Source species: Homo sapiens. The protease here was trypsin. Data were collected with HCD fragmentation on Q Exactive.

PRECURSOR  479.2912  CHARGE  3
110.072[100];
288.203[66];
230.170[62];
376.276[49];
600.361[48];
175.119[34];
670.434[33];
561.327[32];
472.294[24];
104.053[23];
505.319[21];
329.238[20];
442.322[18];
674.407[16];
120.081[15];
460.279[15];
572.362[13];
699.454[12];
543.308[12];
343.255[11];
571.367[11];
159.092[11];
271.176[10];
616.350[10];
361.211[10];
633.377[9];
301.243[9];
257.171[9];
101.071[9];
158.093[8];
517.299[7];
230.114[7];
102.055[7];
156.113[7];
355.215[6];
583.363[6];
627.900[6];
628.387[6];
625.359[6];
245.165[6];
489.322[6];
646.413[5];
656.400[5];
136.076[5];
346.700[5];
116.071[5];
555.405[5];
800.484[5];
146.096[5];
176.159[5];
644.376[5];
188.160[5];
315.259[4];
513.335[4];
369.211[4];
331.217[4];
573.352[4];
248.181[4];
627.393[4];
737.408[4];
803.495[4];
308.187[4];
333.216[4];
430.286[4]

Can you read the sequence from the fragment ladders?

Since the precursor at m/z 479.2912 has charge 3+, its neutral mass is 1434.852 Da.

Start at 19.018 (water plus a proton) and follow the y series from the C-terminus:
y1 175.119: +156.101 = R
y2 288.203: +113.084 = L/I
y? 699.454: +411.251 = a gap, not read here
Last y ion to whole peptide (MH+): 736.41 = a gap, not read here

From a start of one proton (1.007), the b ions read from the N-terminal end:
b1 343.255: +342.248 = L/I with the terminal +229.16
b2 472.294: +129.039 = E
b3 600.361: +128.067 = Q
b4 737.408: +137.047 = H

Sequence with mass gaps: [TMT6plex]-LEQH[411.251]LR. Mass does not tell L from I, so L stands for either.

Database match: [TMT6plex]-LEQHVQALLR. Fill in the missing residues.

Gap 411.251 -> VQAL (411.248)
Whole peptide: calculated 1434.851 Da, measured 1434.852.

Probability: 99%
Peak assignments:
Imm-H	110.072
y2	288.203
intact tag	230.170
b3	600.361
y1	175.119
b2	472.294
a3	572.362
y6	699.454
b1	343.255
y2-NH3	271.176
Imm-Q	101.071
y1-NH3	158.093
Imm-E	102.055
y5-NH3	583.363
a1	315.259
b4++	369.211
b4	737.408